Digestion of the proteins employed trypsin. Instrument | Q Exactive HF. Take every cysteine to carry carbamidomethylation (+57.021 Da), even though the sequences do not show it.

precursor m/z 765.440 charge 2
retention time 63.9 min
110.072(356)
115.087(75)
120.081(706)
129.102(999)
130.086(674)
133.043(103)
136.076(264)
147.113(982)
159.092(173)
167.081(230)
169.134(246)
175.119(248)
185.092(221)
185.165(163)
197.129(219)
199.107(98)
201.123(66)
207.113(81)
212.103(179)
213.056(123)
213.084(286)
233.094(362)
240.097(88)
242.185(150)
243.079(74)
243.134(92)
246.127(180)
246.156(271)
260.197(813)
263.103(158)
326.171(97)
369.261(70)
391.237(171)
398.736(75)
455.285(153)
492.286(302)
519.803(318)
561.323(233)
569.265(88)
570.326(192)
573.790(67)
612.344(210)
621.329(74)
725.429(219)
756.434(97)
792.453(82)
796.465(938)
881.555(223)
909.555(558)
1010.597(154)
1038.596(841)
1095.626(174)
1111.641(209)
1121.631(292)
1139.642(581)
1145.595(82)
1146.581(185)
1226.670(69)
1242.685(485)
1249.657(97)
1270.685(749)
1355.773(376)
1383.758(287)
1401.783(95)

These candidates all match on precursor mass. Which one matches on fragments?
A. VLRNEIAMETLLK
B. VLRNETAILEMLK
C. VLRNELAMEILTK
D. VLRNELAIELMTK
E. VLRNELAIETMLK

E, which is VLRNELAIETMLK.

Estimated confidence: 99%
Peaks accounted for: 129.10 [y1-H2O+], 130.09 [y1-NH3+], 147.11 [y1+], 185.17 [a2+], 233.09 [internal-TM], 242.19 [y2-H2O+], 243.13 [internal-EL], 260.20 [y2+], 369.26 [b3+], 391.24 [y3+], 398.74 [b7++], 455.29 [b8++], 492.29 [y4+], 519.80 [b9++], 561.32 [b10-H2O++], 570.33 [b10++], 612.34 [b5+], 621.33 [y5+], 725.43 [b6+], 756.43 [precursor-H2O++], 796.47 [b7+], 881.56 [a8+], 909.56 [b8+], 1010.60 [a9+], 1038.60 [b9+], 1111.64 [a10+], 1121.63 [b10-H2O+], 1139.64 [b10+], 1242.69 [a11+], 1270.69 [b11+], 1355.77 [a12+], 1383.76 [b12+]